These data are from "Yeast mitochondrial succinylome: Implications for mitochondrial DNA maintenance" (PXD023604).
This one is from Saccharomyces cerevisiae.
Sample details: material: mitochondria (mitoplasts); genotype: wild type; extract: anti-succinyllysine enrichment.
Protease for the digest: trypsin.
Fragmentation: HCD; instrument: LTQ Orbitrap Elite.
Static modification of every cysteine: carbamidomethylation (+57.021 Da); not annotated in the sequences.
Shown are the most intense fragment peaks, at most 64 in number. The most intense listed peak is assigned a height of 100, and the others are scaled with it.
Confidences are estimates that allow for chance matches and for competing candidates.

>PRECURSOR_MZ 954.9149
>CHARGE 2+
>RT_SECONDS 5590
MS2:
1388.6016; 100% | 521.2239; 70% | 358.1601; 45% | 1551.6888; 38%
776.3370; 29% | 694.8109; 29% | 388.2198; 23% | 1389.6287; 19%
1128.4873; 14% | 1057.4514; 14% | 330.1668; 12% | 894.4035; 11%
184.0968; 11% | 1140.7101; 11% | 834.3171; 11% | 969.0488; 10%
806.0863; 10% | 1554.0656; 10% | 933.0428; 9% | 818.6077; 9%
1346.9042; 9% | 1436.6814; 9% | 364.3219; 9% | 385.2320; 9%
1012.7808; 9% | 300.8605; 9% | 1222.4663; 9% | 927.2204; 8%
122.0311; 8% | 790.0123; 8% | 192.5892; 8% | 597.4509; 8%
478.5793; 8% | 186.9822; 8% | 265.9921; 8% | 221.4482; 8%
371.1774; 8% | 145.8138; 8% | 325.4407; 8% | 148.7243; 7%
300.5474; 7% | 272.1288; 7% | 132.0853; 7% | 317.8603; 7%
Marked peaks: 388.2198 -> y(4), 1057.4514 -> y(9), 1128.4873 -> y(10), 1388.6016 -> y(12), 694.8109 -> y(12)^2+, 776.3370 -> y(13)^2+, 358.1601 -> b(2), 521.2239 -> b(3), 330.1668 -> a(2)
Likeliest peptide: K[Succinyl]EYPYAYM[Oxidation]EETPGSK
Confidence in the match: fairly confident
Next best: none
PTMs: succinylation on K1 and oxidation on M8
Formula: C85H121N17O31S
Calculated mass: 1907.8135 Da
Precursor mass error: +0.9 ppm
Explained intensity: 49%
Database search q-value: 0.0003
Species: Saccharomyces cerevisiae
Observed mass: 1907.815 Da